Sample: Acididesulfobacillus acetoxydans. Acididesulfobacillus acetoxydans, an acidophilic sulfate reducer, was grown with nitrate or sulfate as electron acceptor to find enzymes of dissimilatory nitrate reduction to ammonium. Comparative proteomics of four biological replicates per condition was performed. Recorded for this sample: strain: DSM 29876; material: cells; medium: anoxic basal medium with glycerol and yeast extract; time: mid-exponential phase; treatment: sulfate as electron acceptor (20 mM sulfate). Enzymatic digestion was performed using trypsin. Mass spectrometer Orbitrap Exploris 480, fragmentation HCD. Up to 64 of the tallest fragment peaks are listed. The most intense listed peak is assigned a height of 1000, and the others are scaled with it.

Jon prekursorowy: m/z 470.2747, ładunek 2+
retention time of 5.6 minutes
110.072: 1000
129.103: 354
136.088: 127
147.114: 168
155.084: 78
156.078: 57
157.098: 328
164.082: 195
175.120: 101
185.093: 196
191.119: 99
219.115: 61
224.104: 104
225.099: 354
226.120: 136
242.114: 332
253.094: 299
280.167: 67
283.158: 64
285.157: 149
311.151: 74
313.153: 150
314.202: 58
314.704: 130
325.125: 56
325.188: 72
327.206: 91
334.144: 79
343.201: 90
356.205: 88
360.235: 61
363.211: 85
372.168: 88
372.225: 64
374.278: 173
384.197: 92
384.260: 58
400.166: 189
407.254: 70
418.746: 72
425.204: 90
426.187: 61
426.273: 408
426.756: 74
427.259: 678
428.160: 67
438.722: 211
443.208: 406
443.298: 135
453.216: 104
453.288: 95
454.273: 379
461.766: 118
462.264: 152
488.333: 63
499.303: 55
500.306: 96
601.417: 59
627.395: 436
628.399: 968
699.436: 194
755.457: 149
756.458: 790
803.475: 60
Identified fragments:
y1: 147.114
y5: 627.395
y5 2+: 314.202
y7: 755.457
y8 2+: 426.756
b2: 185.093
b3: 242.114
b4: 313.153
y1-H2O: 129.103
b3-H2O: 224.104
a2: 157.098
a4: 285.157
precursor-NH3 2+: 461.766
Interpretation: SPGAPNIRK
P(correct): 98%
Share of listed intensity explained: 22%; Backbone bonds with an ion: 5 of 8; Species: Acididesulfobacillus acetoxydans; Precursor neutral mass: 938.535 Da